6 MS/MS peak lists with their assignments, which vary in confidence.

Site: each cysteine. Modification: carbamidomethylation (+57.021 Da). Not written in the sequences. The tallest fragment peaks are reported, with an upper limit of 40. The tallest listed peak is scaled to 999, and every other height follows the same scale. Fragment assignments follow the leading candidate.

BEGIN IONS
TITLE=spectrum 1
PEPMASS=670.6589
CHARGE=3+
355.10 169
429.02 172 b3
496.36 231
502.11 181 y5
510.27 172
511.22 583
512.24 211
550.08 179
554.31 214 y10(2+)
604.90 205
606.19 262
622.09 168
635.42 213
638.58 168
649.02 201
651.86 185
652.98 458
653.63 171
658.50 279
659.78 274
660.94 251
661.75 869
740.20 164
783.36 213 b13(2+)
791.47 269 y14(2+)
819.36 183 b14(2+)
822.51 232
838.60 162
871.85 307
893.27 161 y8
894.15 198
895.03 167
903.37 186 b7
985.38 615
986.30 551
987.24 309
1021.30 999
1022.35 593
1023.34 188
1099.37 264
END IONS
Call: WIEPLTYTLEDM(+15.99)GAAQR
Confidence in the match: 90%
Backbone bonds with an ion: 6 of 16
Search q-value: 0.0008

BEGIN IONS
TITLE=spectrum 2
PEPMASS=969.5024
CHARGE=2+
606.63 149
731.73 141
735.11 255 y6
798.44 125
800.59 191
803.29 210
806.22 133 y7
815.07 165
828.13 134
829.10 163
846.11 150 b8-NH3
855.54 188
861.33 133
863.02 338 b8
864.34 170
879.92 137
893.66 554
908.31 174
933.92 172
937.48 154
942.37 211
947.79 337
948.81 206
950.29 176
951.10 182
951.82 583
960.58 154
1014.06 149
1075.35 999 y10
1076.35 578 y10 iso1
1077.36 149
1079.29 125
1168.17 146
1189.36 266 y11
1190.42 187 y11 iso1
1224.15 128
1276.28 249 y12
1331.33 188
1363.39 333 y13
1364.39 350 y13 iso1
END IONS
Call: LFSNLSSNPATAAQFIEK
Confidence in the match: 90%
Backbone bonds with an ion: 6 of 17
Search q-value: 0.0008

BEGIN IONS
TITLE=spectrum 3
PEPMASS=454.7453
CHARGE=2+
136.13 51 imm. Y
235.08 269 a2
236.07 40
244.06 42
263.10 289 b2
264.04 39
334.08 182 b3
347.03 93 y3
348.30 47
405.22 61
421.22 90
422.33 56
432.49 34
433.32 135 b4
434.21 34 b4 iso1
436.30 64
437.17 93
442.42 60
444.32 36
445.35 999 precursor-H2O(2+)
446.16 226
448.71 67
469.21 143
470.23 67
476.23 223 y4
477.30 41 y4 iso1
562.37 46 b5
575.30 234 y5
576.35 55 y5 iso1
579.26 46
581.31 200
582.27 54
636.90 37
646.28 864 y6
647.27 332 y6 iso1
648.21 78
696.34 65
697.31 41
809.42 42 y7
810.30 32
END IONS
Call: VYAVEATR
Confidence in the match: 99%
Backbone bonds with an ion: 5 of 7
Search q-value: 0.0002

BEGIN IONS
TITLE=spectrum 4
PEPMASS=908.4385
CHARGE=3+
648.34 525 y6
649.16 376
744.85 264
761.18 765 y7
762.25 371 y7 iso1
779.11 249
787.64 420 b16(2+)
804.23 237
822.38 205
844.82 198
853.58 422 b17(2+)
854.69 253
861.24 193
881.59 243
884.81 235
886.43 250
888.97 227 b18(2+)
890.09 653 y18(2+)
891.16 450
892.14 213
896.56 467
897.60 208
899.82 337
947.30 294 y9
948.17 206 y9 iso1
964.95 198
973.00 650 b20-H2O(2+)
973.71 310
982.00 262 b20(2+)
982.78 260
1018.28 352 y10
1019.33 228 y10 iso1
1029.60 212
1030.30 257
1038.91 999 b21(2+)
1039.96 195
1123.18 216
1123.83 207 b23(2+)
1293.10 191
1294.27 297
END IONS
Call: LRGEAM(+15.99)QAAADATQGSMASVIGLDSEK
Confidence in the match: 80%
Alternative assignments: LRGEAMQAAADATQGSM(+15.99)ASVIGLDSEK 10%
The fragments leave the site open.

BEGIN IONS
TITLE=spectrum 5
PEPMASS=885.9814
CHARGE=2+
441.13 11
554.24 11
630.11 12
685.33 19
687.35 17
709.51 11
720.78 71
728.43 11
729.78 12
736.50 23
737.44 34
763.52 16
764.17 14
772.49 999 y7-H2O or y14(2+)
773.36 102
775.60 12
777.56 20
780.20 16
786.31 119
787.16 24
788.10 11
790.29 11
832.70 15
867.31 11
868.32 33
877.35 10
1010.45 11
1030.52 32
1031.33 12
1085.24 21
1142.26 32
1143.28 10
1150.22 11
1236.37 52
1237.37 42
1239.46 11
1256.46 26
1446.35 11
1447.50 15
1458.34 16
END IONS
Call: LNPPLPEGYFGNAIIR
Confidence in the match: 90%
Backbone bonds with an ion: 0 of 15
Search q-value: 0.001

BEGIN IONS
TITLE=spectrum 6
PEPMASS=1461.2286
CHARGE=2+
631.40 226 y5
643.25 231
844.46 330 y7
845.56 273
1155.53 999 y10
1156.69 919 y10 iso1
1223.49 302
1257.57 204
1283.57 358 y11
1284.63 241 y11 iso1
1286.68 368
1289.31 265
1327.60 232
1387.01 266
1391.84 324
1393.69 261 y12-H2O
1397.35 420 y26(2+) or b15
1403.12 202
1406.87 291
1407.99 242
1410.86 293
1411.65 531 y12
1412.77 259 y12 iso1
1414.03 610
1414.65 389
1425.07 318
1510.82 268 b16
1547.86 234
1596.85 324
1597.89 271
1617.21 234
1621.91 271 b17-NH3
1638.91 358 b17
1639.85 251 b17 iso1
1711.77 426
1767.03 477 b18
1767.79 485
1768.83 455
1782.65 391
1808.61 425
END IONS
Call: GAEGEGDLLGQLADAIQQPTINVTPEER
Confidence in the match: 60%

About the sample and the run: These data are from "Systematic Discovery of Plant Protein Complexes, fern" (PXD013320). The analysed material came from Ceratopteris richardii. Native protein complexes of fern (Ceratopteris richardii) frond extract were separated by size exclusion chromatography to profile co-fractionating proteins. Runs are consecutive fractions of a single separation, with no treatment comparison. enzyme=trypsin. Spectra from Orbitrap Fusion. Fragment tolerance: 0.5 m/z.